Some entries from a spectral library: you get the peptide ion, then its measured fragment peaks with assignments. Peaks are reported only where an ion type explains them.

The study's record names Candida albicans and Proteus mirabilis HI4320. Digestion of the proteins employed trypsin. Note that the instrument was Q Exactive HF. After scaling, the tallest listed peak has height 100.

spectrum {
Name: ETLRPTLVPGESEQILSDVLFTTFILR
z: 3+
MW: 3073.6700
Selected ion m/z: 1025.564
m/z|Int.|annotation
120.0811|22.9|Imm-F
155.0814|11.2|int(PG)
175.1196|28.1|y1
217.0807|8.8|int(ES)
284.1244|20.2|int(PGE)
288.2046|8.5|y2
345.1403|10.3|int(SEQ)
371.1548|7.5|int(PGES)
500.2016|7.4|int(PGESE)
500.2815|12.6|b4
548.3547|10.0|y4
628.2577|37.2|int(PGESEQ)
649.4066|12.5|y5
750.4511|17.7|y6
811.4656|13.8|b7
882.5458|29.7|a8
892.5179|10.0|b8-H2O
897.5203|35.2|y7
910.5363|100.0|b8
1010.6055|29.9|y8
1109.6772|13.0|y9
1193.6440|8.0|b11
1224.6968|14.8|y10
1311.7236|33.9|y11
1409.7205|9.3|b13
1424.8042|20.5|y12
1537.8409|7.1|precursor++
}
Confidence: 99%